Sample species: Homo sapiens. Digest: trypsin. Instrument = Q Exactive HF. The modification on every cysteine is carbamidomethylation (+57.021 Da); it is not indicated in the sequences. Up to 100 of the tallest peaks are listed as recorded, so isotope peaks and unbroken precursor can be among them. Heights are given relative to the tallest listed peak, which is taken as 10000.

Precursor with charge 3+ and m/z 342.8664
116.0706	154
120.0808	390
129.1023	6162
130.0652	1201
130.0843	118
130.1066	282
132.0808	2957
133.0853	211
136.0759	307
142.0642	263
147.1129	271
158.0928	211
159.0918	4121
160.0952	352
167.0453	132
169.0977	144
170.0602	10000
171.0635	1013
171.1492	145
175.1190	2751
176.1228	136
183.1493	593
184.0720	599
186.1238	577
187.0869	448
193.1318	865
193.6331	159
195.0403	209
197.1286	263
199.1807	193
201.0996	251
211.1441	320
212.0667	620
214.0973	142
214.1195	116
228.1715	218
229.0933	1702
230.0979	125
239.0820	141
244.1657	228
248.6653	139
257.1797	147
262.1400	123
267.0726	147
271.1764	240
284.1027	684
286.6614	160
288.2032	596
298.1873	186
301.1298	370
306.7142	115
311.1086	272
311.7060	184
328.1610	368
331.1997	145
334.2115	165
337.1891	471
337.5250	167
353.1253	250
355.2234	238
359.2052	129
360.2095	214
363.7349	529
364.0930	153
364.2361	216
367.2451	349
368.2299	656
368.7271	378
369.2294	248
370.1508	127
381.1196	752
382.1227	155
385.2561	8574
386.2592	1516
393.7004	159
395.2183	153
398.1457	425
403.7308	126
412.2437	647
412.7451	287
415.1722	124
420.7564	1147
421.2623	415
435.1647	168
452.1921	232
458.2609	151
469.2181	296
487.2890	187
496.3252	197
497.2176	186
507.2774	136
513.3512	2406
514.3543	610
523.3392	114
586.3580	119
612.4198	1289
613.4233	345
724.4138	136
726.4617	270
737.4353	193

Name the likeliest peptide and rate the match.
WNNVKPIR - 0.99

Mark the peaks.
158.0928 y1-NH3, 159.0918 imm W, 160.0952 imm W M+1, 175.1190 y1, 176.1228 y1 M+1, 183.1493 int. PI-CO, 186.1238 int. NV-CO, 193.1318 y3 2+, 193.6331 y3 2+ M+1, 201.0996 int. NN-CO, 211.1441 int. PI, 214.1195 int. NV, 228.1715 int. VK, 229.0933 int. NN, 230.0979 int. NN M+1, 248.6653 y4-NH3 2+, 257.1797 y4 2+, 271.1764 y2-NH3, 284.1027 b2-NH3, 288.2032 y2, 301.1298 b2, 306.7142 y5 2+, 328.1610 int. NNV, 337.1891 precursor-NH3 3+, 337.5250 precursor-NH3 3+ M+1, 355.2234 y6-NH3 2+, 363.7349 y6 2+, 364.2361 y6 2+ M+1, 367.2451 y3-H2O, 368.2299 y3-NH3, 369.2294 y3-NH3 M+1, 385.2561 y3, 386.2592 y3 M+1, 398.1457 b3-NH3, 412.2437 y7-NH3 2+, 412.7451 y7-NH3 2+ M+1, 415.1722 b3, 420.7564 y7 2+, 421.2623 y7 2+ M+1, 496.3252 y4-NH3, 497.2176 b4-NH3, 513.3512 y4, 514.3543 y4 M+1, 612.4198 y5, 613.4233 y5 M+1, 726.4617 y6

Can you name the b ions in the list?
b2 and b3.

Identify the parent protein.
Integrin alpha-6 (ITGA6, P23229), residues 400 to 407.

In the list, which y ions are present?
y1, y2, y3, y4, y5, y6 and y7.